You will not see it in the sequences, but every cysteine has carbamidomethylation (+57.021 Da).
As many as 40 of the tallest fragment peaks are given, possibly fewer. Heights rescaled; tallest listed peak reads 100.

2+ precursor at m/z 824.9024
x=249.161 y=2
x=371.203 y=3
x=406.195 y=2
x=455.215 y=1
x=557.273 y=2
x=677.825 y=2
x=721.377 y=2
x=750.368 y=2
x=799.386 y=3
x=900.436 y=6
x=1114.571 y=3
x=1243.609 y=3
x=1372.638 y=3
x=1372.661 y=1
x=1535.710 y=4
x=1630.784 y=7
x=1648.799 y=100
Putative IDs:
1) LYEEK(hib)TGNAWHSK | fairly confident, 90%
Bonds covered: 8 of 12 | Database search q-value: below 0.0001 | Source protein: Poly [ADP-ribose] polymerase 1 (Parp1, P11103) | Protein's organism: Mus musculus | Measured neutral mass: 1647.790 Da
Identified fragments:
mz,ion
249.161,a2
371.203,y3
406.195,b3
557.273,y4
677.825,y11-H2O++
799.386,y7
900.436,y8
1114.571,y9
1243.609,y10
1372.638,y11
1535.710,y12
1648.799,prec

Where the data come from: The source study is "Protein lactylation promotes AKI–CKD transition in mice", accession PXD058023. The sample derives from Mus musculus. Recorded for this sample: material: kidney. The peptides result from digestion with trypsin. Which instrument? timsTOF Pro. Charge deconvolution was applied to those fragments whose charge was readable.